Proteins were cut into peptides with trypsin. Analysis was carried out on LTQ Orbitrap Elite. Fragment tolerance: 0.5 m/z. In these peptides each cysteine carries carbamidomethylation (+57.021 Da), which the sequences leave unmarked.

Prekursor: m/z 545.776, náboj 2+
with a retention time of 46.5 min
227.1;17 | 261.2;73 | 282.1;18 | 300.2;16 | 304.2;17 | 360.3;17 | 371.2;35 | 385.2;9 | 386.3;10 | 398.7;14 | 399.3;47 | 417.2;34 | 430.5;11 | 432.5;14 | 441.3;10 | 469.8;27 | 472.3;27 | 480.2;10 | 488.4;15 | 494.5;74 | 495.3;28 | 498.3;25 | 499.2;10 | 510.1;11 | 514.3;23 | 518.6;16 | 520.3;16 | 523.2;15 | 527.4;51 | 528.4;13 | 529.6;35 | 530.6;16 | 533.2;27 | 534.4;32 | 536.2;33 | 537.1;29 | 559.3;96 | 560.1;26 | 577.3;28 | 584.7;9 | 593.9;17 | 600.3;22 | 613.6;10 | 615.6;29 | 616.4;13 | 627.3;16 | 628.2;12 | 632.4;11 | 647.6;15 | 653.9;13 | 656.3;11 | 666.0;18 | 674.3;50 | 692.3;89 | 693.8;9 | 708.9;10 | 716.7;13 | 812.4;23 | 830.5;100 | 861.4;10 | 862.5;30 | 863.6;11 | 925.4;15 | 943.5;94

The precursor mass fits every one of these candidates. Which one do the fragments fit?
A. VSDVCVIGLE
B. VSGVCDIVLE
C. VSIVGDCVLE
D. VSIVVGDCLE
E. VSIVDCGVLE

E fits best.

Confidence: 99%
Explained peaks: {"830.5": "b8", "943.5": "b9", "692.3": "y6", "261.2": "y2", "674.3": "b6", "399.3": "b4", "417.2": "y4", "577.3": "y5", "514.3": "b5", "812.4": "b8-H2O", "282.1": "b3-H2O", "360.3": "y3", "300.2": "b3", "925.4": "b9-H2O", "656.3": "b6-H2O"}